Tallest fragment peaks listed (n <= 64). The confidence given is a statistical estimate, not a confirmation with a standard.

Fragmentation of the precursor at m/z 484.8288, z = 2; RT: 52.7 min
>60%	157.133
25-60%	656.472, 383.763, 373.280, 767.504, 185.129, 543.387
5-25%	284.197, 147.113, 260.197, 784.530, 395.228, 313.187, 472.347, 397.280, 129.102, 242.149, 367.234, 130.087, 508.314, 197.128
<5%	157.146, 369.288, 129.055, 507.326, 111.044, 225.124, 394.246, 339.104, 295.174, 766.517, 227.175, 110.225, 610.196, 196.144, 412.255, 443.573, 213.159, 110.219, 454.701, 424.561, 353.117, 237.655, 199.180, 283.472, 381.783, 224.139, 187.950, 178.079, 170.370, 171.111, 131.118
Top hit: ALQLAVLLK
Match probability: 99%
Competing matches: n/a
Modified residues: none; Precursor error: +0.0 ppm; Share of listed intensity explained: 74%; Bonds covered: 7 of 8; Organism: Homo sapiens; Order taken from the database: A1-L2
Explained peaks:
- y1-H2O, 129.10
- y1-NH3, 130.09
- y1, 147.11
- a2, 157.13
- AV internal, 171.11
- b2, 185.13
- LL-CO internal, 199.18
- VL internal, 213.16
- LL internal, 227.18
- LQ internal, 242.15
- y2, 260.20
- LAV internal, 284.20
- b3-H2O, 295.17
- b3, 313.19
- y3, 373.28
- LAVL internal, 397.28
- QLAV internal, 412.26
- y4, 472.35
- y5, 543.39
- y6, 656.47
- y7-NH3, 767.50
- y7, 784.53

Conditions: The sample is from Homo sapiens. Fragmentation mode: HCD.